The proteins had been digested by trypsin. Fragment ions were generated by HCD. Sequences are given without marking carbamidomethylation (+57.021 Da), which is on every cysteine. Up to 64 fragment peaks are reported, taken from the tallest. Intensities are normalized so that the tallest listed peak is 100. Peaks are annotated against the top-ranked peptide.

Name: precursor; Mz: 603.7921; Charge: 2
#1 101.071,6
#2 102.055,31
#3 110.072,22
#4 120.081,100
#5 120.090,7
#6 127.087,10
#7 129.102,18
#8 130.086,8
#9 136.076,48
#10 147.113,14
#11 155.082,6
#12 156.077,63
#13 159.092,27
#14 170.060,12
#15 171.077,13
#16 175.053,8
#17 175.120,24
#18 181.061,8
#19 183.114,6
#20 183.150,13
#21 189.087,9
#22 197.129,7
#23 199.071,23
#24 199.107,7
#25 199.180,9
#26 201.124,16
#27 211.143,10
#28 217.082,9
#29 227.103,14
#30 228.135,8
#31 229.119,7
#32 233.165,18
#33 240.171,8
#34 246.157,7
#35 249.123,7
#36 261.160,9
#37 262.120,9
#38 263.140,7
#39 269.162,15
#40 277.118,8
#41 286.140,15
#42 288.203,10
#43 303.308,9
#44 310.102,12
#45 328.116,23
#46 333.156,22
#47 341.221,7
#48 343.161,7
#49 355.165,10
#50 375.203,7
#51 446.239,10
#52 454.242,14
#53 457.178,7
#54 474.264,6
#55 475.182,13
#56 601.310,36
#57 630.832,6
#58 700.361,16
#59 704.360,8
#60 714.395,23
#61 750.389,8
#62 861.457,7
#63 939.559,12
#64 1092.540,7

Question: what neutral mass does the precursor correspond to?
First m/z − 1.00728, then × 2: 1205.570 Da.

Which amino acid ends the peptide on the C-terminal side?
H (histidine).

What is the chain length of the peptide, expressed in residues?
Peptide length = 10 residues.

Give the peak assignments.
y1 +H at 156.077, y2 +I at 269.162, y4 +NA at 454.242, y5 +F at 601.310, y6 +L at 714.395, y7 +F at 861.457, b2 +ES at 217.082, b2-H2O at 199.071, b3-H2O at 328.116, b4-H2O at 475.182, a1 at 102.055, a2 at 189.087, int FL-CO at 233.165, int EF-CO at 249.123, int FL at 261.160, int FN at 262.120, int EF at 277.118, int FNA at 333.156, int LFN at 375.203, int LFNA at 446.239, H immonium at 110.072, F immonium at 120.081

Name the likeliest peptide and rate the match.
ESEFLFNAIH
Match probability: 99%